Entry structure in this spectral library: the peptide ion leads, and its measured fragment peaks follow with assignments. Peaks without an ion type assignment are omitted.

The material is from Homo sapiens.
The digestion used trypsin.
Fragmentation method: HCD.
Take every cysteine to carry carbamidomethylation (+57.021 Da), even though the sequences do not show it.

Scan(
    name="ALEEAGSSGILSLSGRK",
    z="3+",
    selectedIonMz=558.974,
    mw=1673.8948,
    mzs=[129.066, 129.103, 130.087, 145.061, 147.113, 157.134, 173.093, 173.129, 183.077, 185.129, 201.087, 201.123, 215.139, 231.098, 241.082, 243.133, 258.109, 258.145, 259.093, 312.119, 314.171, 330.129, 360.236, 443.214, 447.268, 581.334, 616.854, 617.356, 647.384, 681.373, 743.449, 745.895, 760.469, 873.553, 930.574, 1017.608, 1104.629, 1161.660, 1232.700],
    intensities=[46, 73, 32, 29, 56, 999, 25, 32, 98, 531, 37, 26, 63, 100, 117, 78, 26, 32, 145, 108, 85, 45, 85, 43, 233, 27, 32, 35, 496, 27, 26, 48, 539, 81, 161, 153, 51, 92, 62],
    assignment=["int. AG", "y1-H2O", "y1-NH3", "int. GS", "y1", "a2", "int. EA-CO", "int. LS-CO", "int. EA-H2O", "b2", "int. EA", "int. LS", "int. LE-CO", "int. EE-CO", "int. EE-H2O", "int. LE", "int. EAG", "int. SGI", "int. EE", "int. EEA-H2O", "b3", "int. EEA", "y3", "b4", "y4", "y12++", "y13++", "y13++ 13C", "y6", "y14++", "y7-NH3", "y15++", "y7", "y8", "y9", "y10", "y11", "y12", "y13"]
)
Est. probability: 99%

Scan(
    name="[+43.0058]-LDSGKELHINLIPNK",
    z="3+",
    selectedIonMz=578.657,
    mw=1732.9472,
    mzs=[110.072, 129.102, 130.087, 147.113, 244.129, 261.156, 340.198, 341.181, 341.217, 358.208, 380.192, 471.294, 478.276, 698.419, 786.403, 811.505, 906.440, 923.468, 948.564, 1133.568, 1150.601, 1190.692, 1246.647, 1263.675],
    intensities=[50, 176, 58, 107, 40, 138, 67, 115, 17, 999, 19, 57, 35, 71, 17, 50, 22, 23, 58, 31, 24, 23, 37, 42],
    assignment=["imm H", "a1", "y1-NH3", "y1", "a2", "y2", "y3-H2O", "y3-NH3", "int. INL", "y3", "int. ELH", "y4", "int. LHIN", "y6", "b7", "y7", "b8-NH3", "b8", "y8", "b10-NH3", "b10", "y10", "b11-NH3", "b11"]
)
Est. probability: 95%

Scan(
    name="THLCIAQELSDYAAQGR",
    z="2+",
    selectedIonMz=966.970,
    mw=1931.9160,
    mzs=[110.072, 232.139, 239.114, 352.197, 512.232, 625.316, 665.338, 696.349, 867.396, 916.435, 980.483, 1237.579, 1308.616, 1421.680, 1581.750, 1694.815],
    intensities=[73, 80, 999, 672, 146, 130, 288, 111, 335, 109, 175, 402, 505, 133, 571, 461],
    assignment=["imm H", "y2", "b2", "b3", "b4", "b5", "y6", "b6", "y8", "y16++", "y9", "y11", "y12", "y13", "y14", "y15"]
)
Est. probability: 99%

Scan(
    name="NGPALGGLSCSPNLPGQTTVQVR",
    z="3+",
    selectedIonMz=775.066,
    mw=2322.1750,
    mzs=[127.087, 155.081, 169.098, 175.119, 184.108, 212.103, 228.135, 242.150, 258.144, 269.125, 274.187, 283.141, 299.138, 323.134, 325.190, 340.162, 402.248, 412.221, 453.245, 501.319, 602.361, 680.371, 703.409, 831.473, 888.506, 968.526, 985.546, 997.453, 1014.476, 1225.570, 1309.737],
    intensities=[22, 21, 20, 90, 25, 188, 21, 26, 31, 31, 35, 39, 28, 55, 39, 41, 43, 30, 43, 43, 85, 27, 152, 31, 175, 92, 999, 33, 48, 89, 30],
    assignment=["int. GP-CO", "int. GP", "int. PA", "y1", "int. PN-CO", "int. PN", "int. NL", "int. ALG", "int. GLS", "b3", "y2", "int. PGQ", "int. SPN", "b4-NH3", "int. PNL", "b4", "y3", "int. SPNL", "b5", "y4", "y5", "b8", "y6", "y7", "y8", "y9-NH3", "y9", "b11-NH3", "b11", "b13", "y12"]
)
Est. probability: 99%

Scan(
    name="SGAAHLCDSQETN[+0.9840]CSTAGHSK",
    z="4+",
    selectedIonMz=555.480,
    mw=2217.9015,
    mzs=[110.072, 117.066, 129.103, 130.086, 133.043, 145.061, 147.113, 216.098, 234.145, 280.140, 371.204, 396.197, 424.193, 428.226, 499.265, 537.277, 600.310, 669.327, 687.345, 697.305, 812.335, 829.353, 830.347, 847.372, 881.349, 899.365, 962.401, 1027.413, 1063.439],
    intensities=[999, 300, 317, 75, 346, 384, 294, 229, 217, 118, 72, 56, 154, 284, 428, 149, 453, 50, 564, 62, 355, 43, 45, 318, 62, 175, 212, 126, 207],
    assignment=["imm H", "a2", "y1-H2O", "y1-NH3", "imm C(cam)", "b2", "y1", "b3", "y2", "int. AAH", "y3", "a5", "b5", "y4", "y5", "b6", "y6", "y7-H2O", "y7", "b7", "b8", "y8-H2O", "y8-NH3", "y8", "b9-H2O", "b9", "y9", "b10", "y10"]
)
Est. probability: 90%